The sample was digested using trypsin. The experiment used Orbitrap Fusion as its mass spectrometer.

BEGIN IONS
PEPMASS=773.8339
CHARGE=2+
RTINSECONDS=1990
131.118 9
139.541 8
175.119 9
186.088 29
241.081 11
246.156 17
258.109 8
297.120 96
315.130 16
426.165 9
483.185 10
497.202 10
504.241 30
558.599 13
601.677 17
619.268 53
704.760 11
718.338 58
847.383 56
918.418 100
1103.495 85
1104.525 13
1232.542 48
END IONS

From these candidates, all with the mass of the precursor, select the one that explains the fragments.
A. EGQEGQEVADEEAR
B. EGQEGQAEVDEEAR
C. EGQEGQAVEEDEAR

EGQEGQAEVDEEAR, option B. b and y ions matched: 8 for A, 10 for B and 8 for C.

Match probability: 99%
Peak assignments: 918.42 = y8, 297.12 = b3-H2O, 1103.50 = y10, 718.34 = y6, 847.38 = y7, 619.27 = y5, 1232.54 = y11, 504.24 = y4, 186.09 = internal GQ, 246.16 = y2, 315.13 = b3, 483.19 = b5-H2O, 175.12 = y1, 426.17 = b4-H2O, 258.11 = internal QE